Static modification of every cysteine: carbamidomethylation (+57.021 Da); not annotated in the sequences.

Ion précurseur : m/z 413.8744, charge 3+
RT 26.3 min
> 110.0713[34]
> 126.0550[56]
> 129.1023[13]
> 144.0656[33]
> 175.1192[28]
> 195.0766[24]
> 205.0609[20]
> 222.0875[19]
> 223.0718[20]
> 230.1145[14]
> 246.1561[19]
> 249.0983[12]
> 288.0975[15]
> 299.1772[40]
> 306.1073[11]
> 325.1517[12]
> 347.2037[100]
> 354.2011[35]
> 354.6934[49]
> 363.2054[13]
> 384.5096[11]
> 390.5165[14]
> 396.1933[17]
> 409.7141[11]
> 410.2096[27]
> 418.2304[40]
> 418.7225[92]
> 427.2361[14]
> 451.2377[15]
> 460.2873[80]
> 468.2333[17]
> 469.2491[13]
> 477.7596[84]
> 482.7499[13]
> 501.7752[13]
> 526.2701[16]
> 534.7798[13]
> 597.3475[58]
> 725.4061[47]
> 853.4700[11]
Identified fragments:
* 175.12 = y_1+ +R
* 246.16 = y_2+ +A
* 347.20 = y_3+ +T
* 460.29 = y_4+ +I
* 597.35 = y_5+ +H
* 299.18 = y_5++
* 725.41 = y_6+ +Q
* 363.21 = y_6++
* 853.47 = y_7+ +Q
* 427.24 = y_7++
* 477.76 = y_8++ +T
* 534.78 = y_9++ +N
* 354.20 = y_6-H2O++
* 354.69 = y_6-NH3++
* 418.23 = y_7-H2O++
* 418.72 = y_7-NH3++
* 469.25 = y_8-NH3++
* 526.27 = y_9-NH3++
* 144.07 = a_1+
* 230.11 = internal TQ
* 110.07 = immonium H
Top hit: (ac)-ENTQQHITAR, probability 99%
Mods: acetylation on the N-terminus
Elemental formula: C50H82N18O19
Mass error: +0.8 ppm
From protein: Cathepsin G (CTSG, P08311)
Position in protein: 83-92
Taxon: Homo sapiens
Measured neutral mass: 1238.601 Da
Order not shown by the fragments: none

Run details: The sample was taken from Homo sapiens. Protein cleavage by trypsin. Fragmentation technique: HCD.